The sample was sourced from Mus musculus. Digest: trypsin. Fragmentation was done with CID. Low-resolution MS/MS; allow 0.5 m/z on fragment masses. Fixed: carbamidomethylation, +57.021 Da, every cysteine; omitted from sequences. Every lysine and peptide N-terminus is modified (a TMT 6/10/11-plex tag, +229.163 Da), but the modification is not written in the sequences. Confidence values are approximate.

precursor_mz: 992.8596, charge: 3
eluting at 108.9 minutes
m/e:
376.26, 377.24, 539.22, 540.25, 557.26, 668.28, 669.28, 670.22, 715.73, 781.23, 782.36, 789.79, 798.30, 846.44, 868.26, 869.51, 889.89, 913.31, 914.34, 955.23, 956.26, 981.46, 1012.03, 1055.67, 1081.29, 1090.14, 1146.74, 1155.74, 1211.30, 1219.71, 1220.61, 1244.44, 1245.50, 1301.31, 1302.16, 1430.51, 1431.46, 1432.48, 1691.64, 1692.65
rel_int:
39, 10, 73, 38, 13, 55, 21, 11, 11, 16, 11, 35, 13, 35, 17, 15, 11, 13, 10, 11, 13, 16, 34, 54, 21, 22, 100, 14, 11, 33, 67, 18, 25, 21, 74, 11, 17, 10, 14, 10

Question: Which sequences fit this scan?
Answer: TLLLQDPAYWFLSDESSLEYK
Confidence: 0.99

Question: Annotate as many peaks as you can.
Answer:
y1	376.26
y1 13C	377.24
y2	539.22
b3	557.26
y3	668.28
y3 13C	669.28
b10++	715.73
y4	781.23
b11++	789.79
b5	798.30
b12++	846.44
y5	868.26
b13++	889.89
b6	913.31
y6	955.23
y16++	1090.14
b19++	1219.71
b9	1244.44
b20++	1301.31
b10	1430.51